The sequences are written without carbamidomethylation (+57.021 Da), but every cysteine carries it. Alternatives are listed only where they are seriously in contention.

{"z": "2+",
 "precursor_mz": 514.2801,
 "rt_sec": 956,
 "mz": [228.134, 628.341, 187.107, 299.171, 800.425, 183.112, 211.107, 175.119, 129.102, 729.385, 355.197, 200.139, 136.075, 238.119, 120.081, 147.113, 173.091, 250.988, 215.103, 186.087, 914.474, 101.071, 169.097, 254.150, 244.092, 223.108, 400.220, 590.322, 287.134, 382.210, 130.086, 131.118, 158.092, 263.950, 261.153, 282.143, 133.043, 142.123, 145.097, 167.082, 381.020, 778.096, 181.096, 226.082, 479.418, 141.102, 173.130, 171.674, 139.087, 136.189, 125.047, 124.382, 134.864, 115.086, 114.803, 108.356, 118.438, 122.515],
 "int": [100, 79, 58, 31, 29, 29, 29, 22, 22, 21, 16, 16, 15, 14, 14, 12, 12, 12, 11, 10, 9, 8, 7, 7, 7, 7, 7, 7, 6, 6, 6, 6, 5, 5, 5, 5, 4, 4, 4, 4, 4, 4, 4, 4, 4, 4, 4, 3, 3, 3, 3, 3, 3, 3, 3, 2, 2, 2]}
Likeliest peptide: LNATPLNER (confidence 0.99)
Modified residues: none; Chemical formula: C43H74N14O15; Monoisotopic mass: 1026.5458 Da; Protein: Zinc fingers and homeoboxes protein 2 (zhx2.S, A0A1L8FTV3); Position in protein: 414-422; Observed mass: 1026.546 Da
Peak labels: internal-AT-CO (145.097), y1-NH3 (158.092), internal-AT (173.091), y1 (175.119), internal-NA (186.087), a2 (200.139), b2-NH3 (211.107), internal-NE-H2O (226.082), b2 (228.134), internal-NE (244.092), b3-NH3 (282.143), y2-NH3 (287.134), b3 (299.171), b4-H2O (382.210), b4 (400.220), y5 (628.341), y6 (729.385), y7 (800.425), y8 (914.474)

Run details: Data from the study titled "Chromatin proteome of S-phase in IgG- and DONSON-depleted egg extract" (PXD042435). Biological source: Xenopus laevis. Recorded for this sample: material: egg extract replicating chromatin; fraction: band 06. The proteins underwent trypsin digestion. Analysis was carried out on Orbitrap Fusion Lumos.